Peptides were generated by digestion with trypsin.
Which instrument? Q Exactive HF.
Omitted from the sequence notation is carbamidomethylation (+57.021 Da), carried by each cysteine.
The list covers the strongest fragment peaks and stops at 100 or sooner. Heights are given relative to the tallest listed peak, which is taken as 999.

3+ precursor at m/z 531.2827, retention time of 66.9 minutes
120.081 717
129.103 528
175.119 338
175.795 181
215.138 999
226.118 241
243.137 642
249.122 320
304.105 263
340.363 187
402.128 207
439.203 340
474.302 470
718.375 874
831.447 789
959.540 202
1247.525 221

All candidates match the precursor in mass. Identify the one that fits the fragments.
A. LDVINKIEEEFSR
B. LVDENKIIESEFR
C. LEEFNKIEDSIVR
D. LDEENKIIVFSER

Answer: C
Matched fragment ions of the b and y series: 1 for A, 2 for B, 6 for C and 1 for D.

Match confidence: 0.99
Labelled peaks: y1 at 175.119 | y4 at 474.302 | y6 at 718.375 | y7 at 831.447 | y8 at 959.540 | b2 at 243.137 | a2 at 215.138 | F immonium at 120.081